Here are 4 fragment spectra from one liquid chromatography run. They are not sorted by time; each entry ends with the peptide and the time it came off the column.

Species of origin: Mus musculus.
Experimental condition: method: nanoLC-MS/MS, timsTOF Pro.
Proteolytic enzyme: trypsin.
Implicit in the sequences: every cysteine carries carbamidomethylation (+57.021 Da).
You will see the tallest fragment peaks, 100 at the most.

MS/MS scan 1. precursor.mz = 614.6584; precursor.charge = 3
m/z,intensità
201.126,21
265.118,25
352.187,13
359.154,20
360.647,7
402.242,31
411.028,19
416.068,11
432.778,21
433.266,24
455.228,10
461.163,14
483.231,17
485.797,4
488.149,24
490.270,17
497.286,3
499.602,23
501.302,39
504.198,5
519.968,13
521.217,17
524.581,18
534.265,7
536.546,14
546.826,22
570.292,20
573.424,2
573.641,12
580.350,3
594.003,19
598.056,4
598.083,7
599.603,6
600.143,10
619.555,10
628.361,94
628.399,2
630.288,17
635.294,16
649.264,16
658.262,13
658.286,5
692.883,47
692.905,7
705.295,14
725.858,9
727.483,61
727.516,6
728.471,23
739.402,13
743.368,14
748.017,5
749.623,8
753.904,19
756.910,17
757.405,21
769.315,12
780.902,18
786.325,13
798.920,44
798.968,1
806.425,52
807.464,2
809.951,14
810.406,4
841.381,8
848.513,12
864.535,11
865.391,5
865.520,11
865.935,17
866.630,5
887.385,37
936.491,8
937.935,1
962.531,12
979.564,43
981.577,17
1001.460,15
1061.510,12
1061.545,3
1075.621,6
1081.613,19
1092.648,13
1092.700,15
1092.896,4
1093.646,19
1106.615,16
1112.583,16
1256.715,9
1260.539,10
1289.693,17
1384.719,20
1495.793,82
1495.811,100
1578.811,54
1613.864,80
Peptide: DLTQEYLDHLLVNLR
Reliability: 0.99
Fragment assignments:
* 402.242 = y3+
* 727.483 = y6+
* 864.535 = y7+
* 432.778 = y7++
* 979.564 = y8+
* 1092.648 = y9+
* 546.826 = y9++
* 628.361 = y10++
* 692.883 = y11++
* 756.910 = y12++
* 1613.864 = y13+
* 962.531 = y8-NH3+
* 1075.621 = y9-NH3+
* 1495.793 = y12-NH3+
* 798.920 = y13-NH3++
* 201.126 = a2+
* 359.154 = int TQE
* 757.405 = y12++ 13C
Eluted at 19.1 min

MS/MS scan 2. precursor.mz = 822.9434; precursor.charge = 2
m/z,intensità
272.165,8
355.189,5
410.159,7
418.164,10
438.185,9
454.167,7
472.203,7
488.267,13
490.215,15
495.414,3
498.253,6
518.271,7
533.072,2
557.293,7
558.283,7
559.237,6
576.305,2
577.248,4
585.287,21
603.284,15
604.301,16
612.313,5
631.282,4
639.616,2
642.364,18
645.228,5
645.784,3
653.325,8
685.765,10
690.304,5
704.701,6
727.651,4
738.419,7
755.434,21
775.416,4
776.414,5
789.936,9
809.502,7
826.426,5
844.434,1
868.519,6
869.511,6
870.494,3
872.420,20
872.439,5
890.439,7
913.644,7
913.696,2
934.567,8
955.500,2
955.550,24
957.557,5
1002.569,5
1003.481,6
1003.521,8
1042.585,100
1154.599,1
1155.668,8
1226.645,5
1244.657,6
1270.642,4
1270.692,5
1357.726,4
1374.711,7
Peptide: SSLSDISSLLQIEPR
Reliability: 0.99
Fragment assignments:
* 272.165 = y2+
* 755.434 = y6+
* 868.519 = y7+
* 955.550 = y8+
* 1042.585 = y9+
* 1155.668 = y10+
* 1270.692 = y11+
* 1357.726 = y12+
* 490.215 = b5+
* 603.284 = b6+
* 890.439 = b9+
* 1003.521 = b10+
* 1244.657 = b12+
* 738.419 = y6-NH3+
* 472.203 = b5-H2O+
* 585.287 = b6-H2O+
* 872.439 = b9-H2O+
* 1226.645 = b12-H2O+
Eluted at 17.1 min

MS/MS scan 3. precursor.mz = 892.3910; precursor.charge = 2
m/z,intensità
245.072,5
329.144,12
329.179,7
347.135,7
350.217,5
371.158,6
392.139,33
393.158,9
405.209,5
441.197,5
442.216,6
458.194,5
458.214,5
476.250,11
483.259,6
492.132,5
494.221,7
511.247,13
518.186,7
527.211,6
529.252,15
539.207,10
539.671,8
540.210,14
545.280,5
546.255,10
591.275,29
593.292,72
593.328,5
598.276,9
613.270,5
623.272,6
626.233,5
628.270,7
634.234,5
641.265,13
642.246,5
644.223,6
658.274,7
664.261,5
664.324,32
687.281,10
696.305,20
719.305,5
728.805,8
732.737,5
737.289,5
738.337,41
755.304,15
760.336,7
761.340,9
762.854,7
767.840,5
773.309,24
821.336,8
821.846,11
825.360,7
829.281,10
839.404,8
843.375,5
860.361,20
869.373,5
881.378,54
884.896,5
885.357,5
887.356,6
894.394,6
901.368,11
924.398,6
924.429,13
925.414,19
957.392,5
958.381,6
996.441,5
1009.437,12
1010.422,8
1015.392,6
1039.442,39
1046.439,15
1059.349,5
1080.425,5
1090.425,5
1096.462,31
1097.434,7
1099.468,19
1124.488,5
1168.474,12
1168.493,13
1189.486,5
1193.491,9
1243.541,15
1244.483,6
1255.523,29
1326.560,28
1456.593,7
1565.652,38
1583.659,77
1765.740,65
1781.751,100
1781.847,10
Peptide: TVQEASEDWFDATER
Reliability: 0.99
Fragment assignments:
* 405.209 = y3+
* 476.250 = y4+
* 591.275 = y5+
* 738.337 = y6+
* 924.429 = y7+
* 1039.442 = y8+
* 1168.493 = y9+
* 1255.523 = y10+
* 628.270 = y10++
* 1326.560 = y11+
* 1583.659 = y13+
* 329.179 = b3+
* 529.252 = b5+
* 860.361 = b8+
* 1046.439 = b9+
* 1193.491 = b10+
* 719.305 = y12-H2O++
* 1565.652 = y13-H2O+
* 441.197 = b4-NH3+
* 511.247 = b5-H2O+
* 598.276 = b6-H2O+
* 329.144 = int QEA
* 518.186 = int SEDW
Eluted at 11.4 min

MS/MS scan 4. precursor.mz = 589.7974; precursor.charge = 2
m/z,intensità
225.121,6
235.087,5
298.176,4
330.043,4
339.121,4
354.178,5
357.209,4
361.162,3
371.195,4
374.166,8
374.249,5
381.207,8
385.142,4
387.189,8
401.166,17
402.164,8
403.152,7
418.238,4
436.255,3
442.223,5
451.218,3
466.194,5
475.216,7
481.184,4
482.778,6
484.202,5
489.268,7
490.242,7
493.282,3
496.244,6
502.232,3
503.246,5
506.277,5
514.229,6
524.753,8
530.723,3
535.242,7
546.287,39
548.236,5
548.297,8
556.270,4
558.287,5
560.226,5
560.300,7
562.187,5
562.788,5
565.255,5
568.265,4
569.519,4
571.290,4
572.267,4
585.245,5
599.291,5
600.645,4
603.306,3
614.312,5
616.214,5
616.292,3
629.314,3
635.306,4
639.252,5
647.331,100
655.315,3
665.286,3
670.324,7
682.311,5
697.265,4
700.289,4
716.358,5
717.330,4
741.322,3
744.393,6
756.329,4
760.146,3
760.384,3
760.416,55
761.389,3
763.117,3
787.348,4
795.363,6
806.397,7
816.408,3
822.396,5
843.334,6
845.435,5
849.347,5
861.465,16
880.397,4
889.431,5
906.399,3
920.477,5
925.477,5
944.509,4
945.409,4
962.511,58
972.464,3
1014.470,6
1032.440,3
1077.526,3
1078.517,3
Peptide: SETTITGDQVK
Reliability: 0.99
Fragment assignments:
* 489.268 = y4+
* 546.287 = y5+
* 647.331 = y6+
* 760.416 = y7+
* 861.465 = y8+
* 962.511 = y9+
* 357.209 = y3-NH3+
* 944.509 = y9-H2O+
* 401.166 = b4-H2O+
* 787.348 = b8-H2O+
* 1014.470 = b10-H2O+
* 387.189 = int ITGD
Eluted at 3.8 min